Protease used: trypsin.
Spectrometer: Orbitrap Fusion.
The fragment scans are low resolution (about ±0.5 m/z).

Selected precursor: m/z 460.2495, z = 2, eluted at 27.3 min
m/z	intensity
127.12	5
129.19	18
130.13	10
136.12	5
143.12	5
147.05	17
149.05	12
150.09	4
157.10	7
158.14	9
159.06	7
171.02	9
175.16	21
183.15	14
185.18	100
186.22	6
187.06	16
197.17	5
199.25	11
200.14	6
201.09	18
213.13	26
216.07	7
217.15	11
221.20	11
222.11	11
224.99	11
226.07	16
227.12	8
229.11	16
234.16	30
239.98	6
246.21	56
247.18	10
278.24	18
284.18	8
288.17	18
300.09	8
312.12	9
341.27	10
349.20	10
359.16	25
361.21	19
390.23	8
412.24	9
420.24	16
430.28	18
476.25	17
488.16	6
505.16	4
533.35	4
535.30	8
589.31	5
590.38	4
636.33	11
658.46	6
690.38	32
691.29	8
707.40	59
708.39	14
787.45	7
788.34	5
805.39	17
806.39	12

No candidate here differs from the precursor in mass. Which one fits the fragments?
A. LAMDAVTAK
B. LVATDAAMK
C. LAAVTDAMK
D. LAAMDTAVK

B. Counting the matched b and y ions gives 3 for A, 10 for B, 5 for C and 5 for D.

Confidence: secure
Peak labels:
  129.19 y1-H2O
  147.05 y1
  185.18 a2
  213.13 b2
  278.24 y2
  284.18 b3
  349.20 y3
  420.24 y4
  535.30 y5
  636.33 y6
  707.40 y7
  708.39 y7 M+1
  806.39 y8